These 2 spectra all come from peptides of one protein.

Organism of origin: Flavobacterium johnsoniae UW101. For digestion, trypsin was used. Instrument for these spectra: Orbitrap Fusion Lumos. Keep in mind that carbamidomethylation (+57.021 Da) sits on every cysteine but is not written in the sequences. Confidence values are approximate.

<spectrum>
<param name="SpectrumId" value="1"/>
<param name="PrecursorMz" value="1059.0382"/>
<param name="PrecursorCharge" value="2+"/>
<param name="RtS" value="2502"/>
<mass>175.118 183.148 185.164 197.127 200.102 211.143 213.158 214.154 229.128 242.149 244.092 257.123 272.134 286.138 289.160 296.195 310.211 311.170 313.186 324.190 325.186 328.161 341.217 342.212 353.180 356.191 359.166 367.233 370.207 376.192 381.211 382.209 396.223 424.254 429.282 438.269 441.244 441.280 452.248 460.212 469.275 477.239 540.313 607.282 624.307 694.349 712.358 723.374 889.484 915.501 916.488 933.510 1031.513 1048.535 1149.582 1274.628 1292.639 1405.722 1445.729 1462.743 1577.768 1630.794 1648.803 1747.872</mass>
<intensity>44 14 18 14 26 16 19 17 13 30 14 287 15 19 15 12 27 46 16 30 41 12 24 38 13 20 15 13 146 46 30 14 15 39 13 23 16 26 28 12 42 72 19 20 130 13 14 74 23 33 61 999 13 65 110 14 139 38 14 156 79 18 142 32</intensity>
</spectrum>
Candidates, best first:
1) GAQLVADGLE(+14.02)TDPIVFTSNR, probability 90%
Peaks accounted for: y1 = 175.118 | int PI-CO = 183.148 | int LV-CO = 185.164 | int AQ = 200.102 | int PI = 211.143 | int LV = 213.158 | int QL-CO = 214.154 | a3 = 229.128 | int QL = 242.149 | int ADG = 244.092 | b3 = 257.123 | y2-NH3 = 272.134 | int VAD = 286.138 | y2 = 289.160 | int PIV = 310.211 | int AQL = 313.186 | int QLV = 341.217 | a4 = 342.212 | b4-NH3 = 353.180 | y3-NH3 = 359.166 | b4 = 370.207 | y3 = 376.192 | a5 = 441.280 | b5-NH3 = 452.248 | y4-NH3 = 460.212 | b5 = 469.275 | y4 = 477.239 | b6 = 540.313 | y5-NH3 = 607.282 | y5 = 624.307 | b8-H2O = 694.349 | b8 = 712.358 | y6 = 723.374 | y8-H2O = 915.501 | y8-NH3 = 916.488 | y8 = 933.510 | y9-NH3 = 1031.513 | y9 = 1048.535 | y10 = 1149.582 | y11-H2O = 1274.628 | y11 = 1292.639 | y12 = 1405.722 | y13-NH3 = 1445.729 | y13 = 1462.743 | y14 = 1577.768 | y15-H2O = 1630.794 | y15 = 1648.803 | y16 = 1747.872

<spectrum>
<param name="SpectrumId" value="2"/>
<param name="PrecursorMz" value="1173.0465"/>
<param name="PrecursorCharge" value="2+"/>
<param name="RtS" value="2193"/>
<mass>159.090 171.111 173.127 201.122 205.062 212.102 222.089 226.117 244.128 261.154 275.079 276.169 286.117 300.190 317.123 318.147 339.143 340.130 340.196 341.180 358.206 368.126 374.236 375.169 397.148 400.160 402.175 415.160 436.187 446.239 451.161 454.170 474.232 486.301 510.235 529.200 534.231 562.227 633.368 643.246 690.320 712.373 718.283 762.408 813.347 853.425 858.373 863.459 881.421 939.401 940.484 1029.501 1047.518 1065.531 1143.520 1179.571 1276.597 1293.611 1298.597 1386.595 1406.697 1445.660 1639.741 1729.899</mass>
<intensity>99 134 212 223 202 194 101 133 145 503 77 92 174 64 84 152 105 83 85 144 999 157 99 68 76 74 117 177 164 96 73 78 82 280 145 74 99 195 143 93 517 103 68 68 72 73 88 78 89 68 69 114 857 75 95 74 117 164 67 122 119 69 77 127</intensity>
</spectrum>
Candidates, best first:
1) GIM(+15.99)GYTNWLNNW(+15.99)TEFKPNK, probability 90%
Peaks accounted for: imm. W = 159.090 | b2 = 171.111 | int M(+15.99)G = 205.062 | int PN = 212.102 | y2-NH3 = 244.128 | y2 = 261.154 | int FK = 276.169 | int NW(+15.99) = 317.123 | b3 = 318.147 | y3-H2O = 340.196 | y3-NH3 = 341.180 | y3 = 358.206 | int M(+15.99)GY = 368.126 | b4 = 375.169 | int TNW = 402.175 | b5-CH4SO = 474.232 | y4 = 486.301 | y5 = 633.368 | y6 = 762.408 | y7 = 863.459 | b8 = 939.401 | y8-H2O = 1047.518 | y8 = 1065.531 | y9 = 1179.571 | y10-NH3 = 1276.597 | y10 = 1293.611 | y11 = 1406.697

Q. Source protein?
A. T9SS C-terminal target domain-containing protein (Fjoh_0983, A5FL97).

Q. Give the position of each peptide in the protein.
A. GIMGYTNWLNNWTEFKPNK (24-42), GAQLVADGLETDPIVFTSNR (105-124).

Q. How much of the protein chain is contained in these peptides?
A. They cover 9% of the protein, 39 of its 430 residues.